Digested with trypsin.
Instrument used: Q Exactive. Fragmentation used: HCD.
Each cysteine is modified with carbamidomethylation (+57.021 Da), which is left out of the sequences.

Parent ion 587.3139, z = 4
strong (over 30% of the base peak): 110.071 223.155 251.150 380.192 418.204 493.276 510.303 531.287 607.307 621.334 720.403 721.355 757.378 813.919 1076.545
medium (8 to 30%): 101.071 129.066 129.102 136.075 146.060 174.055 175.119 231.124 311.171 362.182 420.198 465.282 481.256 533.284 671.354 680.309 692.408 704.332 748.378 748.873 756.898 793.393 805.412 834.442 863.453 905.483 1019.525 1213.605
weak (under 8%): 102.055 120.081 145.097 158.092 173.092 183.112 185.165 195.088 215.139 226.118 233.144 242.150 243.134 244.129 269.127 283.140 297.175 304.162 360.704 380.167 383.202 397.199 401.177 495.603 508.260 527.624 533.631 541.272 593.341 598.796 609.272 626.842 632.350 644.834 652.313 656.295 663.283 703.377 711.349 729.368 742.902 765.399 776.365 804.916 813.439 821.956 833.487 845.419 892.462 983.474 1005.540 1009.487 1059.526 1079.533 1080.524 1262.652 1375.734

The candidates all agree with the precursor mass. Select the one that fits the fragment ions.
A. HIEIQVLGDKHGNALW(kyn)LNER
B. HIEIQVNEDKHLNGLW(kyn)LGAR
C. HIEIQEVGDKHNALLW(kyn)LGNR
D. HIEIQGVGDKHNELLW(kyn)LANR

Best fit: A
b and y ions that find a matching peak: 27 for A, 12 for B, 7 for C and 10 for D.

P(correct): 90%
Fragment ions:
- 175.119: y1
- 304.162: y2
- 418.204: y3
- 531.287: y4
- 721.355: y5
- 834.442: y6
- 905.483: y7
- 1019.525: y8
- 1076.545: y9
- 1213.605: y10
- 607.307: y10++
- 671.354: y11++
- 757.378: y13++
- 813.919: y14++
- 863.453: y15++
- 251.150: b2
- 380.192: b3
- 493.276: b4
- 621.334: b5
- 311.171: b5++
- 720.403: b6
- 360.704: b6++
- 833.487: b7
- 1005.540: b9
- 481.256: b13+++
- 756.898: b14++
- 813.439: b15++
- 158.092: y1-NH3
- 401.177: y3-NH3
- 704.332: y5-NH3
- 1059.526: y9-NH3
- 598.796: y10-NH3++
- 805.412: y14-NH3++
- 362.182: b3-H2O
- 703.377: b6-NH3
- 626.842: b11-H2O++
- 748.378: b14-NH3++
- 223.155: a2
- 465.282: a4
- 593.341: a5
- 692.408: a6
- 195.088: internal-HG
- 215.139: internal-IE-CO
- 242.150: internal-IQ
- 243.134: internal-IE
- 244.129: internal-DK
- 380.167: internal-HGNA
- 101.071: immonium Q
- 102.055: immonium E
- 110.071: immonium H
- 748.873: b14-NH3++ isotope